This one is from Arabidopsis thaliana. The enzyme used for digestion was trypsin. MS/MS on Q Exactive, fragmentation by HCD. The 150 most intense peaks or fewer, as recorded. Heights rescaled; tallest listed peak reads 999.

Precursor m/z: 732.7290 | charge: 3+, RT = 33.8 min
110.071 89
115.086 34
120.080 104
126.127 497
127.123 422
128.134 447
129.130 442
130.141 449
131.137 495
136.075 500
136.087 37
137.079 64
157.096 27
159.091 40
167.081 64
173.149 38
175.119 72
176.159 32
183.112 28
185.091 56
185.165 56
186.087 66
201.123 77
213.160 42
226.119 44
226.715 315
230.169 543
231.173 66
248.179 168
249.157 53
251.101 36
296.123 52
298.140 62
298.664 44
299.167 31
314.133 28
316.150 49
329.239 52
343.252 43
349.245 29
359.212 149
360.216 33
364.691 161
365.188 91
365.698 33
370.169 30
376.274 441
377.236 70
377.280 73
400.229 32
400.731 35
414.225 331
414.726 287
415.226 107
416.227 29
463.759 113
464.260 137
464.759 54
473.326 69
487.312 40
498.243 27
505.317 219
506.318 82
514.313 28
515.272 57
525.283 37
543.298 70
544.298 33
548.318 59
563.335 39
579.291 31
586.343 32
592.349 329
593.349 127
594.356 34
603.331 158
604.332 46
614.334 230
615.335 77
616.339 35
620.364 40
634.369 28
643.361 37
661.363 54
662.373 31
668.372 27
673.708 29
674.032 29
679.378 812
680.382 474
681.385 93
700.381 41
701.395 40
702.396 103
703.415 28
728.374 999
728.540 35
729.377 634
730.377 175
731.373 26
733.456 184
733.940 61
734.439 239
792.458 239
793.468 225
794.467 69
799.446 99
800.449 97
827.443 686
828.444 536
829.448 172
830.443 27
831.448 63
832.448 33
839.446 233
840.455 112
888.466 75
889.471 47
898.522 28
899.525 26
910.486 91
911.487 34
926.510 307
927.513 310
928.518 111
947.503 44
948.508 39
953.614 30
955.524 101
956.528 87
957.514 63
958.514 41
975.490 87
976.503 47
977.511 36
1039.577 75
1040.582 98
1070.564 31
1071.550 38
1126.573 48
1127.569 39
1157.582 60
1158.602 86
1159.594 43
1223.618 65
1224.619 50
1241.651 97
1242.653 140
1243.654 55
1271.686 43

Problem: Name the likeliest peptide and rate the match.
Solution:
1. [TMT6plex]-EPSANVVLSDYISSEK[TMT6plex] (confidence 0.99)

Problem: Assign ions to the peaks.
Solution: reporter 126.13; reporter 127.12; reporter 128.13; reporter 129.13; reporter 130.14; reporter 131.14; immonium Y 136.08; immonium Y iso1 137.08; internal-PS-CO 157.10; internal-PS-H2O 167.08; internal-LS-H2O 183.11; internal-PS 185.09; internal-VL-CO 185.17; internal-AN 186.09; internal-LS 201.12; internal-VL 213.16; intact tag 230.17; intact tag iso1 231.17; internal-LSD-H2O 298.14; internal-LSD 316.15; b1 359.21; b1 iso1 360.22; internal-PSAN 370.17; y1 376.27; y1 iso1 377.28; y2-H2O 487.31; y2 505.32; y2 iso1 506.32; b3-H2O 525.28; b3 543.30; b3 iso1 544.30; y8 2+ 579.29; a4 586.34; y3 592.35; y3 iso1 593.35; y3 iso2 594.36; b4 614.33; b4 iso1 615.34; b4 iso2 616.34; y4-H2O 661.36; y4-H2O iso1 662.37; y4 679.38; y4 iso1 680.38; y4 iso2 681.39; a5 700.38; b5 728.37; b5 iso1 729.38; b5 iso2 730.38; b5 iso3 731.37; y5 792.46; y5 iso1 793.47; y5 iso2 794.47; a6 799.45; a6 iso1 800.45; b6 827.44; b6 iso1 828.44; b6 iso2 829.45; b6 iso3 830.44; a7 898.52; a7 iso1 899.53; y15-H2O 2+ 910.49; b7 926.51; b7 iso1 927.51; b7 iso2 928.52; y6 955.52; y6 iso1 956.53; b8 1039.58; b8 iso1 1040.58; y7 1070.56; y7 iso1 1071.55; y8 1157.58; b10 1241.65; b10 iso1 1242.65; b10 iso2 1243.65

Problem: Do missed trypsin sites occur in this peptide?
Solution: No.

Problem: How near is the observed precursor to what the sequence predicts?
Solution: The computed m/z is 732.7315; the error is therefore -3.4 ppm.